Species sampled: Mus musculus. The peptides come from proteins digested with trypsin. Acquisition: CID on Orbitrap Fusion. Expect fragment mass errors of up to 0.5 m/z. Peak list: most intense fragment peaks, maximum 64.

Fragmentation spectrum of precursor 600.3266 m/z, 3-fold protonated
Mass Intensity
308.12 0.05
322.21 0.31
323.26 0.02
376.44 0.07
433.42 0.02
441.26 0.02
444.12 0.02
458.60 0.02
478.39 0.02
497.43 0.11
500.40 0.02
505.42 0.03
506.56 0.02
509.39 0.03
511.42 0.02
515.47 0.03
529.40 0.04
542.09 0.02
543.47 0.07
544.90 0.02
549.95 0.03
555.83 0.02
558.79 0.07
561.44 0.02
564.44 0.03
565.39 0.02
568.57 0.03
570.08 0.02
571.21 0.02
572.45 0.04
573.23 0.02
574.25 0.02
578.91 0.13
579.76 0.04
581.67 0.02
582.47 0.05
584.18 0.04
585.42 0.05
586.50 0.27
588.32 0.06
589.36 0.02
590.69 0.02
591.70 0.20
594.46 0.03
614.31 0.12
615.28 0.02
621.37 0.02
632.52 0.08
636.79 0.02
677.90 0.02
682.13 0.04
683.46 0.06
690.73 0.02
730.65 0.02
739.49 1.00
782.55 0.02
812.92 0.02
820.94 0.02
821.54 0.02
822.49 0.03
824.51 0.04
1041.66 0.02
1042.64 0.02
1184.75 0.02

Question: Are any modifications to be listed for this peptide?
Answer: Yes. To report: a TMT 6/10/11-plex tag on the N-terminus.

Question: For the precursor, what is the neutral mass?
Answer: Evaluating 3 × (m/z − 1.00728) gives 1797.958 Da.

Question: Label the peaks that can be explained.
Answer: 322.21 y2 +FR | 683.46 y5 +FVD | 500.40 b3 +(+229.16)-RGG | 509.39 b8(2+) | 558.79 b9(2+) +V | 632.52 b10(2+) +F | 682.13 b11(2+) +V | 739.49 b12(2+) +D | 594.46 parent-H2O(3+)

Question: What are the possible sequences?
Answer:
#1 (+229.16)-RGGDLSTTVFVDFR - secure